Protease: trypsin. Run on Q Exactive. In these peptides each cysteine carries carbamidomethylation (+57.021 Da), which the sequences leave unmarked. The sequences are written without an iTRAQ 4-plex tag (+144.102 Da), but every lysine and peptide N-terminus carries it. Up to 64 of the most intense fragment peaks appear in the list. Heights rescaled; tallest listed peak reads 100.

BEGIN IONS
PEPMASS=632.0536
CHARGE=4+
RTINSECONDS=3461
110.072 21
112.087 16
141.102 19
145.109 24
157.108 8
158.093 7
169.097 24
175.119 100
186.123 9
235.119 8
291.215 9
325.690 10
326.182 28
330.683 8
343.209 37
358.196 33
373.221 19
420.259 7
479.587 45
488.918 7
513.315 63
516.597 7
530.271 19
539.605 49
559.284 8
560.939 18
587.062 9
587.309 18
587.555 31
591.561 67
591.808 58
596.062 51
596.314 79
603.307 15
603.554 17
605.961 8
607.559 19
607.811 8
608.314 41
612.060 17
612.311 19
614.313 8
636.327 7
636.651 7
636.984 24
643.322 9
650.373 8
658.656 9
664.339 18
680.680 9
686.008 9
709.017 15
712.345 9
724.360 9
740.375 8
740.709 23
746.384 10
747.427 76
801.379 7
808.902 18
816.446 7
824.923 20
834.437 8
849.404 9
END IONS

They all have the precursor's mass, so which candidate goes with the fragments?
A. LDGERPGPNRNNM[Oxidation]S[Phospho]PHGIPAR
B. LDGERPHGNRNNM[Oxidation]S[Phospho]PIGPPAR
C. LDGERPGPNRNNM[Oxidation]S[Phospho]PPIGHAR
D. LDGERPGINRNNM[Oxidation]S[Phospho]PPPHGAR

Result: A, LDGERPGPNRNNM[Oxidation]S[Phospho]PHGIPAR.

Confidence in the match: 99%
Ions assigned:
m/z 110.072: imm. H
m/z 112.087: imm. R-NH3
m/z 145.109: cleaved tag
m/z 157.108: y1-H2O
m/z 158.093: y1-NH3
m/z 175.119: y1
m/z 325.690: y6++
m/z 326.182: y3-NH3
m/z 343.209: y3
m/z 358.196: b5++
m/z 373.221: b2
m/z 488.918: b12+++
m/z 513.315: y5
m/z 559.284: b4
m/z 607.559: precursor-H3PO4++++
m/z 607.811: precursor-H3PO4++++ isotope
m/z 650.373: y6
m/z 724.360: b12-NH3++
m/z 747.427: y7
m/z 816.446: y8-H3PO4